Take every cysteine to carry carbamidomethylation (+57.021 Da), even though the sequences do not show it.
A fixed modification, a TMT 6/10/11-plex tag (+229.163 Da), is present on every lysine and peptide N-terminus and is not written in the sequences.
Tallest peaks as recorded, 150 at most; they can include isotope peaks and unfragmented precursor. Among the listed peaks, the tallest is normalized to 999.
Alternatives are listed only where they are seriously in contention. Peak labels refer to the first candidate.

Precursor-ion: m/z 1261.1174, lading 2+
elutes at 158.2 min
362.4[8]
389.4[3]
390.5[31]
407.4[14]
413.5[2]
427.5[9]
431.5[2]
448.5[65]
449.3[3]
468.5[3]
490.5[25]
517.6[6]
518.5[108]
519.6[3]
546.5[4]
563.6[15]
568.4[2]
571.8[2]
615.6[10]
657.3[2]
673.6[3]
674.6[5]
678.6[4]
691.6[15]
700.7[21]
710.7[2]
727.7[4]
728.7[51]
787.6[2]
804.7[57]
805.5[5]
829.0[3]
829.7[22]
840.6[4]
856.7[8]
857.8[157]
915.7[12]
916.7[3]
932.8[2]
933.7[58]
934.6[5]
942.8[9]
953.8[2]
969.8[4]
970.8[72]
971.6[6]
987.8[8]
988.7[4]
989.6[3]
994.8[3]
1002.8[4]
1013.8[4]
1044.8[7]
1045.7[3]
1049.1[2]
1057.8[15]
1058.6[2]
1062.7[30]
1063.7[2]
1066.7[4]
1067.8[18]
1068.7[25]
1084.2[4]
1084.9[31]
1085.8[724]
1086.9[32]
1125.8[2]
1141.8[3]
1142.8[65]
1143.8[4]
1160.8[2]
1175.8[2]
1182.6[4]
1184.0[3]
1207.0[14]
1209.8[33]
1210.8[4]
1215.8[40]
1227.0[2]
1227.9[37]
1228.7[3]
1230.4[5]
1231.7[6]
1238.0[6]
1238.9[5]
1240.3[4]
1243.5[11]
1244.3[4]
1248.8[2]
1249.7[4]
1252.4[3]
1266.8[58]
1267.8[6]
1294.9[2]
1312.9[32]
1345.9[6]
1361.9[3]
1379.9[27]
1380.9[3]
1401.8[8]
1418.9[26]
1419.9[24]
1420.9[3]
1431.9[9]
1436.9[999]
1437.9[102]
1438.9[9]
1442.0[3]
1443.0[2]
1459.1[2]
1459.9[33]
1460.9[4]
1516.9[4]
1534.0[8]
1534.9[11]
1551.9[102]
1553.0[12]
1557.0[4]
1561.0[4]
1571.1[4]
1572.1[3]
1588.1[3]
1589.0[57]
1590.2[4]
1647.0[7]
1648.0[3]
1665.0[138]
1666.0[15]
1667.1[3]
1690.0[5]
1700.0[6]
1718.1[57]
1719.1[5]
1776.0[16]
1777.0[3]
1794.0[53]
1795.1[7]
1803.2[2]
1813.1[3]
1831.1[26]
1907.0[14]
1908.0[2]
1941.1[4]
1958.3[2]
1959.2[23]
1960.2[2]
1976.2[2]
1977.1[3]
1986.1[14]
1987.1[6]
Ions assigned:
| m/z | ion |
|---|---|
| 448.5 | y3 +LCR |
| 804.7 | y6 +LQD |
| 933.7 | y7 +E |
| 1062.7 | y8 +E |
| 1209.8 | y9 +F |
| 1266.8 | y10 +G |
| 1379.9 | y11 +L |
| 1436.9 | y12 +G |
| 1551.9 | y13 +D |
| 1665.0 | y14 +L |
| 1794.0 | y15 +E |
| 390.5 | b1 +C |
| 518.5 | b2 +Q |
| 728.7 | b4 +PL |
| 857.8 | b5 +E |
| 970.8 | b6 +L |
| 1085.8 | b7 +D |
| 1142.8 | b8 +G |
| 1312.9 | b10 +LG |
| 1459.9 | b11 +F |
| 1589.0 | b12 +E |
| 1718.1 | b13 +E |
| 1831.1 | b14 +L |
| 1959.2 | b15 +Q |
| 1418.9 | y12-H2O |
| 1068.7 | b7-NH3 |
| 490.5 | a2 |
| 700.7 | a4 |
| 829.7 | a5 |
| 1227.9 | a9 |
| 449.3 | y3 isotope |
| 519.6 | b2 isotope |
| 805.5 | y6 isotope |
| 934.6 | y7 isotope |
| 971.6 | b6 isotope |
| 1063.7 | y8 isotope |
| 1086.9 | b7 isotope |
| 1143.8 | b8 isotope |
| 1210.8 | y9 isotope |
| 1267.8 | y10 isotope |
| 1380.9 | y11 isotope |
| 1437.9 | y12 isotope |
| 1460.9 | b11 isotope |
| 1553.0 | y13 isotope |
| 1590.2 | b12 isotope |
| 1666.0 | y14 isotope |
| 1719.1 | b13 isotope |
| 1795.1 | y15 isotope |
| 1960.2 | b15 isotope |
Proposed peptides:
1. CQPLELDGLGFEELQDLCR 0.99
Formula: C105[13C]4H174N27[15N]O36S2
Explained intensity: 85%
Bond coverage: 15 of 18
Protein: Troponin I, cardiac muscle (Tnni3, P48787)
Residues: 81-99
Species: Mus musculus
Precursor neutral mass: 2520.220 Da
Order not fixed by the main ion series: P3-L4, L17-R19

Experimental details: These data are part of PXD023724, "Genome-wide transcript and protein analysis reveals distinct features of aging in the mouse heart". Sample origin: Mus musculus. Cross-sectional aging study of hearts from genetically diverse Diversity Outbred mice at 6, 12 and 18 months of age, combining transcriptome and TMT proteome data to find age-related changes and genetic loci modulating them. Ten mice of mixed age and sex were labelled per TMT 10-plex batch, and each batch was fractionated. Experimental condition: strain: Diversity Outbred; material: heart; mixed in run: 10 mice of ages 6, 12 and 18 months, both sexes. Proteolytic enzyme: trypsin. Note that the data were acquired on Orbitrap Fusion with CID fragmentation. Fragments were measured at unit resolution, so match them within 0.5 m/z.